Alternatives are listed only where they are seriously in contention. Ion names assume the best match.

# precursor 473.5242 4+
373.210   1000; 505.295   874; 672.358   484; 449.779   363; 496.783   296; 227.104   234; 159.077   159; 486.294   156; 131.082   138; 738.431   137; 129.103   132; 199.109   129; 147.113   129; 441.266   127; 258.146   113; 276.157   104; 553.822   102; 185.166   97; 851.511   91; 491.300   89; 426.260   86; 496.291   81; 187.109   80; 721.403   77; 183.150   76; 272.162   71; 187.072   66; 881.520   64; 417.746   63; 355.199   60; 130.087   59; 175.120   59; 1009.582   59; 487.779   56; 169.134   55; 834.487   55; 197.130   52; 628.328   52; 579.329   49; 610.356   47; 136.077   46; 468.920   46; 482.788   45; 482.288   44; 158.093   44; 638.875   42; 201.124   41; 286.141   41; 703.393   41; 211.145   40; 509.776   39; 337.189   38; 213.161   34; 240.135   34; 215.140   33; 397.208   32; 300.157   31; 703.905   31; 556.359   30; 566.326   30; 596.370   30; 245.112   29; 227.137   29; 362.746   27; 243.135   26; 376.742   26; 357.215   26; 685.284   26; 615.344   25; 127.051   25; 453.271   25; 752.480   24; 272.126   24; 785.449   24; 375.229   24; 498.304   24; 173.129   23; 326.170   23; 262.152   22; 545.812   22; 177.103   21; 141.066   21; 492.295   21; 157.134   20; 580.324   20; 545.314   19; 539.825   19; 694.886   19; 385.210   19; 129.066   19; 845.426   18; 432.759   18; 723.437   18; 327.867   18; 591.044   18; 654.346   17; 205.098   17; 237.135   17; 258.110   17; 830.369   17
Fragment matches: y1 = 147.11, y2 = 276.16, y3 = 373.21, y3(2+) = 187.11, y4 = 486.29, y5 = 615.34, y6 = 672.36, y7 = 785.45, b2 = 159.08, b3 = 272.16, b5 = 556.36, b7 = 752.48, b7(2+) = 376.74, b8 = 881.52, b8(2+) = 441.27, b9 = 1009.58, b9(2+) = 505.30, b10(2+) = 553.82, b12(2+) = 638.88, b13(2+) = 703.39, y1-18 = 129.10, y1-17 = 130.09, y2-18 = 258.15, y3-18 = 355.20, y6-18 = 654.35, b2-18 = 141.07, b9-18(2+) = 496.29, b9-17(2+) = 496.78, b10-17(2+) = 545.31, b13-17(2+) = 694.89, a2 = 131.08, internal-PV-28 = 169.13, internal-PL-28 = 183.15, internal-GE = 187.07, internal-PV = 197.13, internal-PE-28 = 199.11, internal-PL = 211.15, internal-EI-28 = 215.14, internal-PE = 227.10, internal-EI = 243.14, internal-EQ = 258.11, internal-LGE = 300.16, internal-PVE = 326.17, internal-PLGE = 397.21, b10-17(2+) 13C = 545.81
ID: SALKRPVEQPLGEIPEK
Confidence: 99%
Other candidates: none close
Formula: C84H143N23O26; Calculated mass: 1890.0575 Da; Error: +5.4 ppm; Share of listed intensity explained: 69%; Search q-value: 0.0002; From protein: Gap junction alpha-8 protein (GJA8, P48165); Species: Homo sapiens; Precursor neutral mass: 1890.068 Da

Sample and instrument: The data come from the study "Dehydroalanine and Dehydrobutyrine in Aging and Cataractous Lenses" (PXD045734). The sample was sourced from Homo sapiens. Sample conditions: material: lens fiber cells; extract: urea-insoluble fraction; lens region: inner nucleus. Digested with trypsin. Measured on Q Exactive (HCD).